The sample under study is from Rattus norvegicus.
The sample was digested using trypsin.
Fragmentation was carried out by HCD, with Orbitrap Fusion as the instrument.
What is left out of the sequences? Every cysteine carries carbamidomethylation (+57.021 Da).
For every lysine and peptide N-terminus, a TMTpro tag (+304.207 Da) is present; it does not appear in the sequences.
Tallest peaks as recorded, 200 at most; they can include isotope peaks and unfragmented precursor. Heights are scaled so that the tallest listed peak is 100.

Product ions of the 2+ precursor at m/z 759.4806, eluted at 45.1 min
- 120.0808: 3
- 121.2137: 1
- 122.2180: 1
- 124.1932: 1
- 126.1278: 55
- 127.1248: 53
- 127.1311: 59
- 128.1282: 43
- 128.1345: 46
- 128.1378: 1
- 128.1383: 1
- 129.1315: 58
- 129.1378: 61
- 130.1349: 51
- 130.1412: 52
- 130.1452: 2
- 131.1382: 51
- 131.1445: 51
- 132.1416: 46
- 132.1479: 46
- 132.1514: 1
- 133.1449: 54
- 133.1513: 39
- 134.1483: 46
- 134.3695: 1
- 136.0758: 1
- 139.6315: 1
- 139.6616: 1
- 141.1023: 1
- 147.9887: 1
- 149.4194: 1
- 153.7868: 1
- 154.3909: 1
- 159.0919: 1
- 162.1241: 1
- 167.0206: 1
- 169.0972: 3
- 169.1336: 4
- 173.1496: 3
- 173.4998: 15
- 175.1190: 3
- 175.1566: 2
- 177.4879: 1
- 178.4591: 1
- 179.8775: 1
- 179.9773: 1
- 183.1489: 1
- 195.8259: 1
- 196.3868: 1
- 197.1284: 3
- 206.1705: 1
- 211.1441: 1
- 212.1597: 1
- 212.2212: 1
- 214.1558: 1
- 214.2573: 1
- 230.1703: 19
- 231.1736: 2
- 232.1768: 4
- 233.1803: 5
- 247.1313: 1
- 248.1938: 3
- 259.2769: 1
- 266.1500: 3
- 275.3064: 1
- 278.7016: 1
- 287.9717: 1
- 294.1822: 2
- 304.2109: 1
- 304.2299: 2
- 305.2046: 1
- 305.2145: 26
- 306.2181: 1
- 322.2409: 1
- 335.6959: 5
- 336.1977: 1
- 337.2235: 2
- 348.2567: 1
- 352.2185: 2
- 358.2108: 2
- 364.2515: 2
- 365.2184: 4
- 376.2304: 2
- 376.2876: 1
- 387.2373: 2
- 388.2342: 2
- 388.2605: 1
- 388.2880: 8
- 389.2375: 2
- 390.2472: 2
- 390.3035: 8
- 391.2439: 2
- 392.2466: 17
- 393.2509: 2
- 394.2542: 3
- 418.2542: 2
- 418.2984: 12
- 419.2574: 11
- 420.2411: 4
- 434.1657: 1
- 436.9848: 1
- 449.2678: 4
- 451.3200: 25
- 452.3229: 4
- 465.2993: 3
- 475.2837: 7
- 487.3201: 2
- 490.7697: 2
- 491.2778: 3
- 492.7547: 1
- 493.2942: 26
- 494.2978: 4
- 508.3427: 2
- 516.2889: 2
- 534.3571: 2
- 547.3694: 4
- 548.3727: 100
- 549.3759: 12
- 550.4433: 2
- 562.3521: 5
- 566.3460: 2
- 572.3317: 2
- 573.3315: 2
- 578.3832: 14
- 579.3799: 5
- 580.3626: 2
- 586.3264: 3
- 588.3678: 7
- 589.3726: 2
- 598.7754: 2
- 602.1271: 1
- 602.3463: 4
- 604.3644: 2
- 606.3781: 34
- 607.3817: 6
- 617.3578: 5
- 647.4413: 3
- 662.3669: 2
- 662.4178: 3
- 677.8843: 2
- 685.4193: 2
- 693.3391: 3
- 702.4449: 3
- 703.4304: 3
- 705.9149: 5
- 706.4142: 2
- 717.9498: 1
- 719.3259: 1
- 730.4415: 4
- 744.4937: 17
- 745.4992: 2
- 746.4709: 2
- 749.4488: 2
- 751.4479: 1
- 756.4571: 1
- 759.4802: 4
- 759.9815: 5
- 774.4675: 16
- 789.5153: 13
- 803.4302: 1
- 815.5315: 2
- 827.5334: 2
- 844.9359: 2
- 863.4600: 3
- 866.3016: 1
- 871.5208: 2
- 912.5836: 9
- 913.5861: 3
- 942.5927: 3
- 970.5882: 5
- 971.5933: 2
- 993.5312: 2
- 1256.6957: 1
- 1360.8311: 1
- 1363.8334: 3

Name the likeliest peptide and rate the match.
STLPAPVPK (confident, 99%)

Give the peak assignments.
126.1278: tag reporter, 127.1248: tag reporter, 127.1311: tag reporter, 128.1282: tag reporter, 128.1345: tag reporter, 128.1378: tag reporter, 128.1383: tag reporter, 129.1315: tag reporter, 129.1378: tag reporter, 130.1349: tag reporter, 130.1412: tag reporter, 130.1452: tag reporter, 131.1382: tag reporter, 131.1445: tag reporter, 132.1416: tag reporter, 132.1479: tag reporter, 132.1514: tag reporter, 133.1449: tag reporter, 133.1513: tag reporter, 134.1483: tag reporter, 141.1023: int PA-CO, 169.0972: int PA, 169.1336: int PV-CO, 183.1489: int LP-CO, 197.1284: int PV, 211.1441: int LP, 266.1500: int PAP, 294.1822: int PVP, 305.2145: tag ion, 306.2181: tag ion 13C, 364.2515: a1, 365.2184: int PAPV, 392.2466: b1, 393.2509: b1 13C, 451.3200: y1, 452.3229: y1 13C, 465.2993: a2, 475.2837: b2-H2O, 493.2942: b2, 494.2978: b2 13C, 548.3727: y2, 549.3759: y2 13C, 578.3832: a3, 588.3678: b3-H2O, 589.3726: b3-H2O 13C, 606.3781: b3, 607.3817: b3 13C, 647.4413: y3, 685.4193: b4-H2O, 703.4304: b4, 744.4937: y4, 745.4992: y4 13C, 746.4709: a5, 756.4571: b5-H2O, 759.4802: prec++, 759.9815: prec++ 13C, 774.4675: b5, 815.5315: y5, 871.5208: b6, 912.5836: y6, 913.5861: y6 13C, 942.5927: a7, 970.5882: b7, 971.5933: b7 13C

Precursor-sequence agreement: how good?
Against the calculated m/z of 759.4810, the error is -0.5 ppm.

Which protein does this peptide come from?
Bromodomain PHD finger transcription factor (Bptf, A0A8I5ZVH2), residues 1390 to 1398.

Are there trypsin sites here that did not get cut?
No missed cleavages.